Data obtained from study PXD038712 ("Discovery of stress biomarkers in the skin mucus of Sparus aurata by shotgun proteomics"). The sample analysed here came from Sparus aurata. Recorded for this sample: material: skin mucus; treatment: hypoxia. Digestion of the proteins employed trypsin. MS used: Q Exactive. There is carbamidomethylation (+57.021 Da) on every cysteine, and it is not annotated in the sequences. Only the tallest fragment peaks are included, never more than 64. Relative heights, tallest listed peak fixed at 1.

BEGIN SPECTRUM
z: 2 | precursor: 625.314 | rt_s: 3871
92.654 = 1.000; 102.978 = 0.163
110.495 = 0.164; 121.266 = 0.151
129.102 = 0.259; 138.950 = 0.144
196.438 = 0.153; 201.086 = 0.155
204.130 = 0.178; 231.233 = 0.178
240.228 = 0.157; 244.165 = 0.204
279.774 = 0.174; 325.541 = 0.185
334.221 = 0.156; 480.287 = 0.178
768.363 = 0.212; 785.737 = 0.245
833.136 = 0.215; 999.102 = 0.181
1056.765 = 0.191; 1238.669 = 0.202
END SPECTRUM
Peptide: AEFSPAQFAGPK
ID confidence: possible, 60%
Measured neutral mass: 1248.613 Da
Peak annotations:
129.10: y1-H2O
201.09: b2
244.17: y2